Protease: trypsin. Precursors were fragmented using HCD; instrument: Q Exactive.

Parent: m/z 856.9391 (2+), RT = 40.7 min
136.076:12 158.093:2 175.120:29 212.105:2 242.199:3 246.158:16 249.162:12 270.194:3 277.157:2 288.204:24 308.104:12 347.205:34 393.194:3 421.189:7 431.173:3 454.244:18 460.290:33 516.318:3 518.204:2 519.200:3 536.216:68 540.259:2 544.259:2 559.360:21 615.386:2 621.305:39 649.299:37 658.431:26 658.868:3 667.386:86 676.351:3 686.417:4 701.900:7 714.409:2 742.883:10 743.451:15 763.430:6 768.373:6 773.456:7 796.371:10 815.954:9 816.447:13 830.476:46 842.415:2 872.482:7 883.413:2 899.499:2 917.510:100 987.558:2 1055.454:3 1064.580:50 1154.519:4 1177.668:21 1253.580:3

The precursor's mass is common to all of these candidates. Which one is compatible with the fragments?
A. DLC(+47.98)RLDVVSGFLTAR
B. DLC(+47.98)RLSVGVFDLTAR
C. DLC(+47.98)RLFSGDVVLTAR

C: DLC(+47.98)RLFSGDVVLTAR. Matched b and y ions stand at 11 for A, 11 for B and 20 for C.

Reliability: 0.90
Ions assigned: y_1-NH3 at 158.093, y_1 at 175.120, internal RL-CO at 242.199, y_2 at 246.158, internal RL at 270.194, internal C(+47.98)R at 308.104, y_3 at 347.205, internal LC(+47.98)R at 421.189, y_4 at 460.290, b_4-H2O at 518.204, b_4 at 536.216, y_5 at 559.360, a_5 at 621.305, b_5 at 649.299, y_6 at 658.431, y_12-NH3^2 at 658.868, y_12^2 at 667.386, y_13^2 at 742.883, a_6 at 768.373, y_7 at 773.456, b_6 at 796.371, y_8 at 830.476, b_7 at 883.413, y_9-H2O at 899.499, y_9 at 917.510, b_9 at 1055.454, y_10 at 1064.580, b_10 at 1154.519, y_11 at 1177.668, b_11 at 1253.580